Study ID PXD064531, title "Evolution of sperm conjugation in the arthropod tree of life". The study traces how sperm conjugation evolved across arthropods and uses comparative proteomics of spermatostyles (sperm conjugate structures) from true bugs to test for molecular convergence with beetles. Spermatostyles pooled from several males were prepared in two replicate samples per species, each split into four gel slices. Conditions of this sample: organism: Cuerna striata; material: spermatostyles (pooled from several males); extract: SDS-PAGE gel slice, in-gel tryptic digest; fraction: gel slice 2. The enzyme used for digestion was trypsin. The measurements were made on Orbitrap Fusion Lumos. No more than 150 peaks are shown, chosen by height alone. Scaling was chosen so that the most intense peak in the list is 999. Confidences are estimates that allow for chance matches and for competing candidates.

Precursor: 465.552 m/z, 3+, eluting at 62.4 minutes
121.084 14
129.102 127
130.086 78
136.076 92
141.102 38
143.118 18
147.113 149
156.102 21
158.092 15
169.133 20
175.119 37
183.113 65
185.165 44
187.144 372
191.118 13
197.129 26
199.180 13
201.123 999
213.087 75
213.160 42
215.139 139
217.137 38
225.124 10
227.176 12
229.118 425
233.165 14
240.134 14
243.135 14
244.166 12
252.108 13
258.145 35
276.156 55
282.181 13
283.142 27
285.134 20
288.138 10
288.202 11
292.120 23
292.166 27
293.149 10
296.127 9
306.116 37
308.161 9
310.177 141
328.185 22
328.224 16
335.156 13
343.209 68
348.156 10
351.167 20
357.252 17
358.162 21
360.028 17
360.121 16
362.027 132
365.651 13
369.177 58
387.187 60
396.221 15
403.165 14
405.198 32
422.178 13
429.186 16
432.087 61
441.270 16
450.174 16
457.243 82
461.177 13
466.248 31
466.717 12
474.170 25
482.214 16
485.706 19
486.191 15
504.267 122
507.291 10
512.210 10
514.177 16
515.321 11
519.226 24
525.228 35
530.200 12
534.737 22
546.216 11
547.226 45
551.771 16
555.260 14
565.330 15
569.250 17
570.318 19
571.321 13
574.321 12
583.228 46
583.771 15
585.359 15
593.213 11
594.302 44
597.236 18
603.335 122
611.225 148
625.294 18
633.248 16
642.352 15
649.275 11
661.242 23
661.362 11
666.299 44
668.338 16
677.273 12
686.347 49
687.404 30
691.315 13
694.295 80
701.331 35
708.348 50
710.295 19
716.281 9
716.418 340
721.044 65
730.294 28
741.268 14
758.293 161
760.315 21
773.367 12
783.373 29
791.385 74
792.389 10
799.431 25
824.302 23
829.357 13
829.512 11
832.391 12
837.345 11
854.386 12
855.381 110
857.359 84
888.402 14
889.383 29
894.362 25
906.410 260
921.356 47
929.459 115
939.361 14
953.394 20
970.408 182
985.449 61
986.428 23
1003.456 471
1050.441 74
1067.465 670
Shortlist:
1. DLVPDM[Oxidation]NHFYK [99%]
Mods: oxidation on M6
Theoretical neutral mass: 1393.6336 Da
Explained intensity: 56%
Backbone bonds with an ion: 9 of 10
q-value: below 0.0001
Precursor neutral mass: 1393.634 Da
Marked peaks: y1-H2O+ (129.102) | y1-NH3+ (130.086) | imm(Y) (136.076) | y1+ (147.113) | int VP-CO (169.133) | int LV-CO (185.165) | int VP (197.129) | a2+ (201.123) | int PD (213.087) | int LV (213.160) | b2+ (229.118) | int NH (252.108) | int HF (285.134) | y2-H2O+ (292.166) | y2-NH3+ (293.149) | y2+ (310.177) | b3+ (328.185) | int PDM[Oxidation] (360.121) | y3+ (457.243) | y7++ (485.706) | y8-H2O++ (525.228) | int M[Oxidation]NHF (546.216) | y9-CH4SO++ (551.771) | y9++ (583.771) | y4+ (594.302) | int PDM[Oxidation]NH (611.225) | y5-NH3+ (691.315) | y5+ (708.348) | int PDM[Oxidation]NHF (758.293) | y6-CH4SO+ (791.385) | y6-CH4SO+ iso1 (792.389) | y6+ (855.381) | y7-CH4SO+ (906.410) | y7-NH3+ (953.394) | y7+ (970.408) | y8-CH4SO+ (1003.456) | y8-NH3+ (1050.441) | y8+ (1067.465)